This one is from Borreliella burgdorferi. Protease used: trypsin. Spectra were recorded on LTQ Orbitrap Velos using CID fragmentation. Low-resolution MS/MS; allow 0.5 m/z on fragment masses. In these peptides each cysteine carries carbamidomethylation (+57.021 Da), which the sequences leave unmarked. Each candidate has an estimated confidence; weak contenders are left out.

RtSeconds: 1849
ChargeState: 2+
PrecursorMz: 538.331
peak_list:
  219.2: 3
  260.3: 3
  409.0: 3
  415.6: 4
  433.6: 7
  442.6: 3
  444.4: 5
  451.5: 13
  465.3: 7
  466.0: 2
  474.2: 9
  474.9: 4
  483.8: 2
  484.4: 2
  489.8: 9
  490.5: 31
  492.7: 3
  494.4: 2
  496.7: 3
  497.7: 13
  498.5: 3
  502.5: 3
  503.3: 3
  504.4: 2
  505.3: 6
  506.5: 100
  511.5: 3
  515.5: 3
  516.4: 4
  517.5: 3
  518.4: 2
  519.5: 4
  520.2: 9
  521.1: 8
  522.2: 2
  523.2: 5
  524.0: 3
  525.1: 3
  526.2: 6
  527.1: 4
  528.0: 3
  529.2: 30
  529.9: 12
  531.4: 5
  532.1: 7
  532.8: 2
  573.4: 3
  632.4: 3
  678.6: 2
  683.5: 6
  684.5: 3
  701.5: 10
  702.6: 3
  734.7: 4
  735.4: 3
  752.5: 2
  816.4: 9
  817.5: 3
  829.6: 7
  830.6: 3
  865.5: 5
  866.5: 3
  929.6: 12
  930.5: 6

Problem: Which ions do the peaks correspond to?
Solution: 219.2 -> a2; 260.3 -> y2; 444.4 -> y4; 529.2 -> parent-H2O^2+; 573.4 -> y5; 632.4 -> b5; 683.5 -> y6-H2O; 701.5 -> y6; 702.6 -> y6 isotope; 816.4 -> b7; 817.5 -> b7 isotope; 829.6 -> y7; 830.6 -> y7 isotope; 929.6 -> b8; 930.5 -> b8 isotope

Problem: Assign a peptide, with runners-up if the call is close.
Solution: M[Oxidation]VKKEAIIK
Chance of being right: 99%
Other possibilities: none close

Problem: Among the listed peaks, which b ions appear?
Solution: b5, b7 and b8.